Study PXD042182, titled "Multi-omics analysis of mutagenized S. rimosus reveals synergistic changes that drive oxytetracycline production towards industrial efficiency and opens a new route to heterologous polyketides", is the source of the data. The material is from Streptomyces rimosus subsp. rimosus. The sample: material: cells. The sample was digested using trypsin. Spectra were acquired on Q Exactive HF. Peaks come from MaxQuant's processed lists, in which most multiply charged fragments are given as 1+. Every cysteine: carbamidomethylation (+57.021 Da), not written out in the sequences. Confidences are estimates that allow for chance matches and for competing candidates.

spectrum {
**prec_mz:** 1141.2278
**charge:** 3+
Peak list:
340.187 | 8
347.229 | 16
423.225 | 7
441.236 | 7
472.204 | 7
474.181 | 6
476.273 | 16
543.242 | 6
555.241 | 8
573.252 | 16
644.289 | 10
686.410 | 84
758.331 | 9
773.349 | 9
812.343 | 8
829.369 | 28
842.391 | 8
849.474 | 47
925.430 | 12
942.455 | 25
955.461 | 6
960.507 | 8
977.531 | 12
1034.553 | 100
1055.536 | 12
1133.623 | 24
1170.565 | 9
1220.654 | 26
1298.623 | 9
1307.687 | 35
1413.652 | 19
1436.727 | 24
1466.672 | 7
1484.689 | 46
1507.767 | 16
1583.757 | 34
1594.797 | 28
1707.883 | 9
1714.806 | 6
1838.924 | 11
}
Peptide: AEASDVANAILDGADAVMLSAESSVGQYPIETVK [99%]
PTMs: none; Monoisotopic mass: 3420.6606 Da; Protein match: Pyruvate kinase (pyk1, A0ABY3YYB1)
What each peak is: 1034.55 = y9 | 686.41 = y6 | 849.47 = y7 | 1484.69 = b16 | 1307.69 = y12 | 1583.76 = b17 | 829.37 = b9 | 1594.80 = y15 | 1220.65 = y11 | 942.46 = b10 | 1133.62 = y10 | 1436.73 = y13 | 1413.65 = b15 | 476.27 = y4 | 347.23 = y3 | 573.25 = b6 | 1507.77 = y14 | 925.43 = b10-NH3 | 977.53 = y8 | 1055.54 = b11 | 1838.92 = y17 | 644.29 = b7 | 1707.88 = y16 | 1170.57 = b12 | 758.33 = b8 | 1298.62 = b14 | 960.51 = y8-NH3 | 555.24 = b6-H2O | 812.34 = b9-NH3 | 340.19 = internal PIE | 441.24 = internal PIET | 1466.67 = b16-H2O | 1714.81 = b18 | 474.18 = b5